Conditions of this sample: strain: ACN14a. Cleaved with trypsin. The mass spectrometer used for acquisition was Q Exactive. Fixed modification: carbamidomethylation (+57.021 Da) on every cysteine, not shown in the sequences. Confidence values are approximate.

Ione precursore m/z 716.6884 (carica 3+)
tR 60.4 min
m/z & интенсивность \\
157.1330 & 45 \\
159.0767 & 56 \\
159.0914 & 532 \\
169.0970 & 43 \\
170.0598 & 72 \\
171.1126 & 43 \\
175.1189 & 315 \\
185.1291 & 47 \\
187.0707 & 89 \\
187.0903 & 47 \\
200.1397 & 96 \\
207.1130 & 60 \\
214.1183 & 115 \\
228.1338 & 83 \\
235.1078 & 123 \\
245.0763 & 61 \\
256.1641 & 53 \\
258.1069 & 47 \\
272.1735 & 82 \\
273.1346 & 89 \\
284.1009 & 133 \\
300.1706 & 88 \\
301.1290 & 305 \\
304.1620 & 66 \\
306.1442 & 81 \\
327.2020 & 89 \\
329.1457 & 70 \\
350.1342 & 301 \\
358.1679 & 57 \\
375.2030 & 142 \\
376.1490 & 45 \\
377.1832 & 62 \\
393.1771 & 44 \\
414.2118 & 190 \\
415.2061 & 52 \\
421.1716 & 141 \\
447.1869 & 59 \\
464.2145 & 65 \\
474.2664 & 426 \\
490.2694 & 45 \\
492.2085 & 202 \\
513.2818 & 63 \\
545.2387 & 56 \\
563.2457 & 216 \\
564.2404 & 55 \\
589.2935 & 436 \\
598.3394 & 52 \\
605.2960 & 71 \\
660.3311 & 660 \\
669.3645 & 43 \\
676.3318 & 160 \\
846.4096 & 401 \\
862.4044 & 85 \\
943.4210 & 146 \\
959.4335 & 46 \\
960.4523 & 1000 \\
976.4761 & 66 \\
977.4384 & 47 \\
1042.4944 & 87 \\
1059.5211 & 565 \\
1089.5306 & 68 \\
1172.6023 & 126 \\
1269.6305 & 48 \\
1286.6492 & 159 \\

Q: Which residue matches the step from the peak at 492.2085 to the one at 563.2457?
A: Measured gap 71.0372 versus residue mass 71.0371: a match to alanine (A).

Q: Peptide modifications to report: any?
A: No modifications to list.

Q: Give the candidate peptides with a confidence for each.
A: ADYAAALWNIVNWADVAER (confidence 99%)

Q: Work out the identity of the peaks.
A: y8 960.4523 | y6 660.3311 | y9 1059.5211 | Imm-W 159.0914 | y5 589.2935 | y4 474.2664 | y7 846.4096 | y1 175.1189 | internal WN 301.1290 | b3 350.1342 | b6 563.2457 | b5 492.2085 | internal LWN 414.2118 | b7 676.3318 | y11 1286.6492 | y8-NH3 943.4210 | b4 421.1716 | y10 1172.6023 | internal YA 235.1078 | internal VN 214.1183 | internal NI-CO 200.1397 | b2 187.0707 | internal WN-CO 273.1346 | internal NIV 327.2020 | internal LW 300.1706 | y9-NH3 1042.4944 | b8 862.4044 | internal NI 228.1338 | internal LW-CO 272.1735 | internal YAA 306.1442 | b10 1089.5306 | y2 304.1620 | a5 464.2145 | internal WNIV 513.2818 | internal YAAA 377.1832 | internal YA-CO 207.1130 | y3-NH3 358.1679 | a2 159.0767 | b6-H2O 545.2387 | internal AAL 256.1641 | y11-NH3 1269.6305 | internal AL 185.1291 | b9-NH3 959.4335 | internal AL-CO 157.1330 | a4 393.1771 | internal VA 171.1126

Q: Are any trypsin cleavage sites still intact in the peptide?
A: Missed cleavages: none.

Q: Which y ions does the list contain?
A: y1, y2, y4, y5, y6, y7, y8, y9, y10 and y11.